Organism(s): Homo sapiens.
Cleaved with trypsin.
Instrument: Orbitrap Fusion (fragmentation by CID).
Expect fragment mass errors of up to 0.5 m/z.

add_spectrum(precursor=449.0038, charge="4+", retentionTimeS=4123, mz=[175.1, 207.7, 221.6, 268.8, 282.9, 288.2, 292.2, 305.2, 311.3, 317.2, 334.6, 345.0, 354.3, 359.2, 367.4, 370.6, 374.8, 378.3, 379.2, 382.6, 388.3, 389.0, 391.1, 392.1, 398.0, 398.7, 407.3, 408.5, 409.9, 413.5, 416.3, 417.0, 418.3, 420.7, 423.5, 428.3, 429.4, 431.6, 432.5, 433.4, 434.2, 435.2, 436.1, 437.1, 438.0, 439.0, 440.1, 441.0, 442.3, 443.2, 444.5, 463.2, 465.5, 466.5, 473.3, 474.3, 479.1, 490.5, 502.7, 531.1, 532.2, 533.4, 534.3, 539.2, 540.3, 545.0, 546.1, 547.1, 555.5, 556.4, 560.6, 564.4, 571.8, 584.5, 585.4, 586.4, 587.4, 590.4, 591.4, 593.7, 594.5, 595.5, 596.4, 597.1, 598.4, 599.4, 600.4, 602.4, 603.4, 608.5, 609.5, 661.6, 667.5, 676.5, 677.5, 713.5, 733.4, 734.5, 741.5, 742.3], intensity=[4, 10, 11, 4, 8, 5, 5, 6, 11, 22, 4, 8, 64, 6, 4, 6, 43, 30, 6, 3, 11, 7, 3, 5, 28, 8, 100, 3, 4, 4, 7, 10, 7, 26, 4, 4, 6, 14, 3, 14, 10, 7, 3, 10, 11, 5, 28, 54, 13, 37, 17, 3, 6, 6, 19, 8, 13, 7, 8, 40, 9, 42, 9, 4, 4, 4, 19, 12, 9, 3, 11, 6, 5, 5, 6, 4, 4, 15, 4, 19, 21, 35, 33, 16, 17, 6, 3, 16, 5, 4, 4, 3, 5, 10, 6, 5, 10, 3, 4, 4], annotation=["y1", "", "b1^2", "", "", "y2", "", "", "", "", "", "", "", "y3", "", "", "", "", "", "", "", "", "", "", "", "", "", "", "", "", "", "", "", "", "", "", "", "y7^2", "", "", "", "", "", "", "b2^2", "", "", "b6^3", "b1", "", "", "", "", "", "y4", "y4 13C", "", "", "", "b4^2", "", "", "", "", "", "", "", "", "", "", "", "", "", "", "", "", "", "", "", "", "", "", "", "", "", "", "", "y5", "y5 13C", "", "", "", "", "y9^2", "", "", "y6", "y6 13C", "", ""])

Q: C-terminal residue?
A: That is arginine (R).

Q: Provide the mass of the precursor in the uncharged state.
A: 1791.986 Da, from (m/z − 1.00728) × 4.

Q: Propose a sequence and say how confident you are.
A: [+304.2071]-HK[+304.2071]GEMENALR 0.98